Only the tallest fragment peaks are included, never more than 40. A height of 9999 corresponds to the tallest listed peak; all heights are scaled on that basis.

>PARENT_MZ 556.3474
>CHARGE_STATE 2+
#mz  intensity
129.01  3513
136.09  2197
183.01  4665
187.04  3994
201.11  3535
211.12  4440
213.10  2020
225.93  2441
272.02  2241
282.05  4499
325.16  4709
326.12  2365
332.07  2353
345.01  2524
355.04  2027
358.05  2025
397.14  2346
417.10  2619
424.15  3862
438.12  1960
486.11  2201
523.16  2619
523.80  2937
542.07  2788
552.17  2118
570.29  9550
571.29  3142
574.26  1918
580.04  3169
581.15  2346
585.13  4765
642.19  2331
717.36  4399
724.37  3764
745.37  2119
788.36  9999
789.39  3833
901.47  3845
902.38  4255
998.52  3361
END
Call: LPLAFPQVVK, 0.99
Calculated monoisotopic mass: 1110.6801 Da; Bonds covered: 5 of 9; Source protein: ABC transporter related (Tery_4402, Q10WI4); Organism: Trichodesmium erythraeum; Neutral mass: 1110.680 Da
Matched peaks:
570.29: y5
717.36: y6
788.36: y7
901.47: y8
998.52: y9
211.12: b2
129.01: y1-H2O
183.01: a2
571.29: y5 isotope
789.39: y7 isotope

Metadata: Source species: Trichodesmium erythraeum IMS101. The peptides come from proteins digested with trypsin. Mass spectrometer: Orbitrap Fusion. MS2 resolution: low (0.5 m/z tolerance).